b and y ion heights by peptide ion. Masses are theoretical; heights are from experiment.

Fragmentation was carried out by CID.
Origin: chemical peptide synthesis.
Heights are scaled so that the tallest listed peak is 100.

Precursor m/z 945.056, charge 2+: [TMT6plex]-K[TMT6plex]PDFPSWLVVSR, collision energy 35
```text
361.219 | 1 = y3
460.288 | 1 = y4
565.834 | 2 = b6²⁺
573.372 | 1 = y5
587.428 | 52 = b1
658.874 | 9 = b7²⁺
715.416 | 23 = b8²⁺
759.451 | 2 = y6
764.950 | 19 = b9²⁺
799.508 | 83 = b3
814.484 | 5 = b10²⁺
846.483 | 2 = y7
858.000 | 10 = b11²⁺
1090.604 | 100 = y9
1130.661 | 1 = b6
1205.631 | 1 = y10
1302.684 | 66 = y11
1316.740 | 2 = b7
1429.824 | 2 = b8
1528.893 | 2 = b9
1627.961 | 2 = b10
1714.993 | 2 = b11
```

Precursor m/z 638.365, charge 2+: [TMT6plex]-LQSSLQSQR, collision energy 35
```text
303.178 | 6 = y2
316.180 | 3 = y5²⁺
343.254 | 55 = b1
359.696 | 2 = y6²⁺
390.210 | 14 = y3
403.212 | 2 = y7²⁺
467.241 | 4 = y8²⁺
471.313 | 45 = b2
518.268 | 13 = y4
558.345 | 33 = b3
631.352 | 16 = y5
645.377 | 32 = b4
718.384 | 22 = y6
758.461 | 59 = b5
805.416 | 60 = y7
886.520 | 85 = b6
933.475 | 100 = y8
973.552 | 25 = b7
1101.610 | 46 = b8
```

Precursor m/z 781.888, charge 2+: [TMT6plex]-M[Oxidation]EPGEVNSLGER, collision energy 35
```text
361.183 | 2 = y3
377.206 | 6 = b1
474.267 | 3 = y4
506.248 | 23 = b2
561.299 | 11 = y5
675.342 | 6 = y6
774.410 | 13 = y7
789.365 | 7 = b5
888.433 | 6 = b6
903.453 | 2 = y8
960.474 | 3 = y9
1002.476 | 4 = b7
1057.527 | 100 = y10
1089.508 | 3 = b8
1186.570 | 15 = y11
1202.592 | 5 = b9
1259.614 | 1 = b10
1388.656 | 8 = b11
```

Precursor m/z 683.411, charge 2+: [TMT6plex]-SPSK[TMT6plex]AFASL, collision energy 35
```text
219.134 | 1 = y2
290.171 | 1 = y3
317.202 | 21 = b1
429.776 | 9 = b4²⁺
465.295 | 22 = b5²⁺
501.287 | 2 = b3
525.313 | 28 = y8²⁺
538.829 | 74 = b6²⁺
574.347 | 100 = b7²⁺
617.863 | 50 = b8²⁺
858.545 | 2 = b4
865.534 | 2 = y6
929.582 | 2 = b5
952.567 | 1 = y7
1049.619 | 47 = y8
1076.651 | 2 = b6
1147.688 | 1 = b7
```

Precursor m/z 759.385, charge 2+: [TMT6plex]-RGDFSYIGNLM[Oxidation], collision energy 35
```text
279.137 | 4 = y2
386.271 | 6 = b1
393.180 | 2 = y3
396.714 | 1 = b5²⁺
443.293 | 1 = b2
450.202 | 3 = y4
478.245 | 3 = b6²⁺
534.787 | 12 = b7²⁺
558.320 | 26 = b3
563.286 | 10 = y5
620.320 | 36 = b9²⁺
676.862 | 100 = b10²⁺
705.388 | 9 = b4
726.349 | 15 = y6
792.420 | 2 = b5
813.381 | 1 = y7
955.484 | 10 = b6
960.450 | 7 = y8
1068.568 | 19 = b7
1125.589 | 5 = b8
1239.632 | 9 = b9
1352.716 | 6 = b10
```

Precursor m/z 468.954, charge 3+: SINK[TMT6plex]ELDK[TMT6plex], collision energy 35
```text
201.123 | 8 = b2
302.697 | 4 = y3²⁺
315.166 | 3 = b3
336.716 | 17 = b4²⁺
367.218 | 4 = y4²⁺
376.276 | 20 = y1
401.237 | 37 = b5²⁺
457.779 | 100 = b6²⁺
491.303 | 85 = y2
515.293 | 15 = b7²⁺
545.847 | 10 = y5²⁺
602.869 | 39 = y6²⁺
604.387 | 40 = y3
659.411 | 3 = y7²⁺
672.424 | 2 = b4
733.429 | 12 = y4
801.467 | 3 = b5
```

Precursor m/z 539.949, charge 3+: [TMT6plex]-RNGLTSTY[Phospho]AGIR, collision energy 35
```text
173.116 | 1 = y3²⁺
175.119 | 24 = y1
193.639 | 4 = b1²⁺
208.634 | 1 = y4²⁺
250.661 | 6 = b2²⁺
279.172 | 11 = b3²⁺
288.203 | 20 = y2
330.149 | 24 = y5²⁺
335.714 | 21 = b4²⁺
345.224 | 18 = y3
380.673 | 9 = y6²⁺
386.271 | 65 = b1
416.262 | 20 = y4
424.189 | 12 = y7²⁺
429.753 | 23 = b6²⁺
474.713 | 4 = y8²⁺
480.277 | 19 = b7²⁺
500.314 | 10 = b2
531.255 | 61 = y9²⁺
557.336 | 5 = b3
559.766 | 4 = y10²⁺
601.792 | 18 = b8²⁺
616.787 | 4 = y11²⁺
637.311 | 27 = b9²⁺
659.291 | 17 = y5
665.821 | 100 = b10²⁺
670.420 | 8 = b4
722.363 | 50 = b11²⁺
760.339 | 22 = y6
771.467 | 7 = b5
847.371 | 28 = y7
948.419 | 12 = y8
1061.503 | 2 = y9
1118.524 | 2 = y10
```

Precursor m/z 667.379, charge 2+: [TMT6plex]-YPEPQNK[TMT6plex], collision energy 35
```text
358.219 | 7 = y4²⁺
376.276 | 4 = y1
393.234 | 51 = b1
422.740 | 2 = y5²⁺
471.266 | 4 = y6²⁺
490.286 | 9 = b2
618.377 | 6 = y3
619.329 | 37 = b3
715.430 | 52 = y4
716.382 | 14 = b4
844.440 | 5 = b5
941.525 | 100 = y6
958.483 | 3 = b6
```

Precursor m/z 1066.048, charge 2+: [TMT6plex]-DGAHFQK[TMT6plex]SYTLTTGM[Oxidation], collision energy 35
```text
345.197 | 33 = b1
402.219 | 3 = b2
425.170 | 5 = y4
473.256 | 12 = b3
538.254 | 3 = y5
610.315 | 16 = b4
621.853 | 15 = b7²⁺
623.831 | 2 = y9²⁺
639.302 | 2 = y6
665.369 | 10 = b8²⁺
687.860 | 1 = y10²⁺
746.901 | 31 = b9²⁺
757.383 | 15 = b5
761.395 | 4 = y11²⁺
797.425 | 48 = b10²⁺
802.365 | 6 = y7
829.924 | 16 = y12²⁺
853.967 | 100 = b11²⁺
865.443 | 6 = y13²⁺
885.442 | 19 = b6
889.397 | 3 = y8
893.953 | 40 = y14²⁺
904.491 | 93 = b12²⁺
955.015 | 48 = b13²⁺
983.525 | 90 = b14²⁺
1242.700 | 12 = b7
1246.655 | 12 = y9
1329.732 | 6 = b8
1374.714 | 9 = y10
1492.795 | 9 = b9
1521.782 | 5 = y11
1593.843 | 7 = b10
1658.841 | 8 = y12
1706.927 | 3 = b11
1786.900 | 22 = y14
```

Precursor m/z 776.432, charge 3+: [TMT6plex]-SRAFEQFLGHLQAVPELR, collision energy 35
```text
257.653 | 1 = y4²⁺
288.203 | 39 = y2
342.706 | 10 = y6²⁺
346.208 | 5 = b4²⁺
406.735 | 3 = y7²⁺
410.729 | 10 = b5²⁺
417.246 | 3 = y3
463.277 | 4 = y8²⁺
473.303 | 10 = b2
474.759 | 10 = b6²⁺
514.298 | 35 = y4
531.806 | 13 = y9²⁺
544.340 | 1 = b3
548.293 | 24 = b7²⁺
560.317 | 8 = y10²⁺
604.835 | 30 = b8²⁺
613.367 | 20 = y5
616.859 | 6 = y11²⁺
633.346 | 34 = b9²⁺
684.404 | 37 = y6
690.393 | 8 = y12²⁺
691.409 | 8 = b4
701.875 | 62 = b10²⁺
754.423 | 14 = y13²⁺
758.417 | 85 = b11²⁺
812.462 | 66 = y7
818.944 | 3 = y14²⁺
820.451 | 14 = b5
822.446 | 75 = b12²⁺
857.965 | 66 = b13²⁺
892.478 | 6 = y15²⁺
907.499 | 97 = b14²⁺
925.547 | 58 = y8
927.997 | 16 = y16²⁺
948.510 | 9 = b6
956.026 | 13 = b15²⁺
1006.047 | 4 = y17²⁺
1020.547 | 100 = b16²⁺
1062.605 | 13 = y9
1077.089 | 30 = b17²⁺
1095.578 | 8 = b7
1119.627 | 16 = y10
1208.662 | 13 = b8
1232.711 | 5 = y11
1265.684 | 24 = b9
1379.779 | 3 = y12
1402.743 | 4 = b10
```